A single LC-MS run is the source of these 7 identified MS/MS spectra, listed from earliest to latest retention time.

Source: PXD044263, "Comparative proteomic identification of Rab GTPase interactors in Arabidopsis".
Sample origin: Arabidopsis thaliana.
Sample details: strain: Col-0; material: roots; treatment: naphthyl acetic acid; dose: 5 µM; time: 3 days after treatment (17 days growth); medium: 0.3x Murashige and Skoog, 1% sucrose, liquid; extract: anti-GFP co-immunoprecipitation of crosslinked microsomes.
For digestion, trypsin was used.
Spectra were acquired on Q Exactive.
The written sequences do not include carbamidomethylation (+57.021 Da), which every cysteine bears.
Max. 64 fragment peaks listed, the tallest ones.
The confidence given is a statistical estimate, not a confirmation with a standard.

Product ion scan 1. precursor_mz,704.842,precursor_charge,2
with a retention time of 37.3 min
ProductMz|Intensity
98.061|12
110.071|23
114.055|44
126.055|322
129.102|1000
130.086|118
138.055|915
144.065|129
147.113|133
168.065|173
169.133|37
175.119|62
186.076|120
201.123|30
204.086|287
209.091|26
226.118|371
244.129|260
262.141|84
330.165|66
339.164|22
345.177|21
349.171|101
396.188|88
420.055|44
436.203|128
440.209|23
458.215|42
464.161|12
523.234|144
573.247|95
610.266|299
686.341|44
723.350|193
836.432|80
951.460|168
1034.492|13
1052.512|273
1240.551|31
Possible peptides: {"[+42.0106]-ADKTDIISSSSDK": 0.99}
Residues the ladder does not order: D2-K3
Annotated peaks:
y1+ 147.113
y2+ 262.141
y3+ 349.171
y4+ 436.203
y5+ 523.234
y6+ 610.266
y7+ 723.350
y8+ 836.432
y9+ 951.460
y10+ 1052.512
b1+ 114.055
b5+ 573.247
b6+ 686.341
y1-H2O+ 129.102
y1-NH3+ 130.086
y2-H2O+ 244.129
y10-H2O+ 1034.492
b3-H2O+ 339.164
b4-H2O+ 440.209
int TDI 330.165
int DKT 345.177

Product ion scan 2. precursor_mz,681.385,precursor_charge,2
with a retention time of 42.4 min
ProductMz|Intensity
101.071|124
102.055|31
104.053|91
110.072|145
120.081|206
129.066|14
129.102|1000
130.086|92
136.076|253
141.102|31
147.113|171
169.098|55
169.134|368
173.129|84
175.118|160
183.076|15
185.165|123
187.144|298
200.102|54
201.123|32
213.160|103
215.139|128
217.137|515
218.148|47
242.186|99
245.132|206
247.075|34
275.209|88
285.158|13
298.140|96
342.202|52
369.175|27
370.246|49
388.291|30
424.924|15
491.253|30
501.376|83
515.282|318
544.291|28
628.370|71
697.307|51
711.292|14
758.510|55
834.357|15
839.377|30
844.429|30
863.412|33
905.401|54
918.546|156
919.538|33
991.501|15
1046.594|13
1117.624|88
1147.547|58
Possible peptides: {"IMAQCSAVLLKK": 0.99}
Residues the ladder does not order: I1-M2, S6-V8
Annotated peaks:
y1+ 147.113
y2+ 275.209
y3+ 388.291
y4+ 501.376
y7+ 758.510
y8+ 918.546
y9+ 1046.594
b2+ 245.132
y1-H2O+ 129.102
y1-NH3+ 130.086
a2+ 217.137
immonium Q 101.071
immonium M 104.053

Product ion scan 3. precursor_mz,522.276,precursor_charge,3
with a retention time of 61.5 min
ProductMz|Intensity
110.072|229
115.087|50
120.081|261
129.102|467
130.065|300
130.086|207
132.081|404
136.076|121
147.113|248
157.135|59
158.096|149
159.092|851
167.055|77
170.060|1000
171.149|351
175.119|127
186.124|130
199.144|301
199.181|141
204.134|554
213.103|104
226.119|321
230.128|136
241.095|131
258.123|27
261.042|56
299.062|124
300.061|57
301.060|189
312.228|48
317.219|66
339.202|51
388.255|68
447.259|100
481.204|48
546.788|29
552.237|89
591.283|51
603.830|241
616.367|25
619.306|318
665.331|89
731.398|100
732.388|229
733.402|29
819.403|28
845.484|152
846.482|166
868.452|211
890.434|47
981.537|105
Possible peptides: {"WATPQLHDIDALGK": 0.99}
Residues the ladder does not order: W1-A2, P4-Q5, I9-D10
Annotated peaks:
y1+ 147.113
y2+ 204.134
y3+ 317.219
y4+ 388.255
y6+ 616.367
y7+ 731.398
y8+ 868.452
y9+ 981.537
y11++ 603.830
b2+ 258.123
y1-H2O+ 129.102
y1-NH3+ 130.086
y2-H2O+ 186.124
y10-NH3++ 546.788
a2+ 230.128
int PQL 339.202
int HDID 481.204
immonium H 110.072
immonium W 159.092
Likely also present: VVLIGDSGVGK, 2+, precursor 522.31. Ions: b2+ 199.144, b3+ 312.228, y5+ 447.259, y7+ 619.306, y8+ 732.388

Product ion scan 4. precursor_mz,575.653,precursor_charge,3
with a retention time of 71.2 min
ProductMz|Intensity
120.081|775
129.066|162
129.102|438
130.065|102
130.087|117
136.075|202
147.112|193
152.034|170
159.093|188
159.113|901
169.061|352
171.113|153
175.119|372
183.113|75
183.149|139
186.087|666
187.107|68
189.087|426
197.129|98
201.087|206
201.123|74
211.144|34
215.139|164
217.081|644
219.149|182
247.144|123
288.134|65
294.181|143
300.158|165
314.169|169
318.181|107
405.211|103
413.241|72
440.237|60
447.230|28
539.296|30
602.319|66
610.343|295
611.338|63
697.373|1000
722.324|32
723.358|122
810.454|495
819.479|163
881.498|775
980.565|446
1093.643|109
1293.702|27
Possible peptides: {"GQFVAEIVAISAVQHR": 0.99}
Residues the ladder does not order: G1-Q2, F3-V4, A5-E6, Q14-H15
Annotated peaks:
y1+ 175.119
y3+ 440.237
y4+ 539.296
y5+ 610.343
y6+ 697.373
y7+ 810.454
y8+ 881.498
y9+ 980.565
y10+ 1093.643
y12+ 1293.702
b2+ 186.087
b2-NH3+ 169.061
int VA 171.113
int IS-H2O 183.113
int AE 201.087
int IS 201.123
int FV-CO 219.149
int FV 247.144
int AEI 314.169
int FVA 318.181
int VAEI 413.241
immonium F 120.081

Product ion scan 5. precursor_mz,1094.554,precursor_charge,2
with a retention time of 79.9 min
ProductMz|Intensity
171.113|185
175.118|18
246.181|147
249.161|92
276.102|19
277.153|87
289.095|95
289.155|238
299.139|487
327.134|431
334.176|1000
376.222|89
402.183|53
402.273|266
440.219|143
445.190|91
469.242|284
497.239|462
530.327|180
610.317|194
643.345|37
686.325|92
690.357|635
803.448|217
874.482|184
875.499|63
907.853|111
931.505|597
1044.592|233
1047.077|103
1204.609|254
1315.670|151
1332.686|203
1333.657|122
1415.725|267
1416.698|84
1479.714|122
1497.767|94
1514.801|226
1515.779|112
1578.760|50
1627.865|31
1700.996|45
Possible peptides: {"AVYYIVM[+15.9949]QCLGAICGAGVVK": 0.99}
Residues the ladder does not order: A1-V2, G15-A16, G17-V18, V19-K20
Annotated peaks:
y2+ 246.181
y4+ 402.273
y6+ 530.327
y7+ 690.357
y8+ 803.448
y9+ 874.482
y10+ 931.505
y11+ 1044.592
y12+ 1204.609
y13+ 1332.686
y14+ 1479.714
y15+ 1578.760
b2+ 171.113
b3+ 334.176
b4+ 497.239
b5+ 610.317
y13-NH3+ 1315.670
y16-CH4SO+ 1627.865
a4+ 469.242
int YI-CO 249.161
int M[+15.9949]Q 276.102
int YI 277.153
int QC 289.095
int YY-CO 299.139
int YY 327.134
int YIV 376.222
int QCL 402.183
int YYI 440.219

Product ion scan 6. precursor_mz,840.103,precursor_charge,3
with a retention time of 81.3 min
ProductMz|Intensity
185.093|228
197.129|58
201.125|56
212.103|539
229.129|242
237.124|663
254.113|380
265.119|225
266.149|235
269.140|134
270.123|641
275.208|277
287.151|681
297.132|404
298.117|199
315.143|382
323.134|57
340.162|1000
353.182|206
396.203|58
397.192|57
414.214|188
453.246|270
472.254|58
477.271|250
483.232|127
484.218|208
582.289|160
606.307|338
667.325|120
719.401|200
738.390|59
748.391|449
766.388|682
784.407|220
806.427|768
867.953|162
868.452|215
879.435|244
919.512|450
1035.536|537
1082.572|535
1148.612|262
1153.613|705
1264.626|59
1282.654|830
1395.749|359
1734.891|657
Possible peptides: {"QWVSPSVPNQIEAYLSLESDKK": 0.99}
Residues the ladder does not order: Q1-W2, S4-V7, P8-Q10, S19-D20
Annotated peaks:
y2+ 275.208
y4+ 477.271
y5+ 606.307
y6+ 719.401
y7+ 806.427
y8+ 919.512
y9+ 1082.572
y10+ 1153.613
y11+ 1282.654
y12+ 1395.749
y15+ 1734.891
y15++ 867.953
b2+ 315.143
b3+ 414.214
b7+ 784.407
y11-H2O+ 1264.626
b2-H2O+ 297.132
b2-NH3+ 298.117
b3-H2O+ 396.203
b3-NH3+ 397.192
b4-H2O+ 483.232
b4-NH3+ 484.218
b6-H2O+ 667.325
b7-H2O+ 766.388
a2+ 287.151
int SP 185.093
int VP 197.129
int LS 201.125
int PN 212.103
int PNQ 340.162
int PNQI 453.246
int PNQIE 582.289
y15++ iso1 868.452

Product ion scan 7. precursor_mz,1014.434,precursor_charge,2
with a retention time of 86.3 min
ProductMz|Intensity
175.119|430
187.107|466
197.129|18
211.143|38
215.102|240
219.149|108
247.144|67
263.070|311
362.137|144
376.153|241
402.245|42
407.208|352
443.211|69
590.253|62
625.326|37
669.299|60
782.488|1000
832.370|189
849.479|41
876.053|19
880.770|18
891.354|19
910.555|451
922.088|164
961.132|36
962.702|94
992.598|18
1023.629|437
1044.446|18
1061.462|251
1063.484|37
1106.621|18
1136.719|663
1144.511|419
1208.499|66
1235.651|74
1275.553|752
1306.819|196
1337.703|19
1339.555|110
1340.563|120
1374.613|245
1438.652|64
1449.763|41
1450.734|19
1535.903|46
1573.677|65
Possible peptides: {"DVLDM[+15.9949]VMM[+15.9949]TQYFDTMR": 0.85, "DVLDM[+15.9949]VM[+15.9949]MTQYFDTMR": 0.10}
The doubt is over which residue is modified.
Residues the ladder does not order: D1-V2, L3-D4, T9-Q10, F12-D13, T14-M15
Annotated peaks for the leading candidate:
y1+ 175.119
y3+ 407.208
y5+ 669.299
y6+ 832.370
y8+ 1061.462
y9+ 1208.499
y10+ 1339.555
b2+ 215.102
b4+ 443.211
b5+ 590.253
y8-NH3+ 1044.446
y9-CH4SO+ 1144.511
y10-CH4SO+ 1275.553
y11-CH4SO+ 1374.613
a2+ 187.107
int DM[+15.9949]V 362.137
int LDM[+15.9949] 376.153
y10+ iso1 1340.563
Likely also present: FVSCNDGILLQPVLANLR, 2+, precursor 1015.05. Ions: b2+ 247.144, y3+ 402.245, y7+ 782.488, y9+ 1023.629, y10+ 1136.719, y12+ 1306.819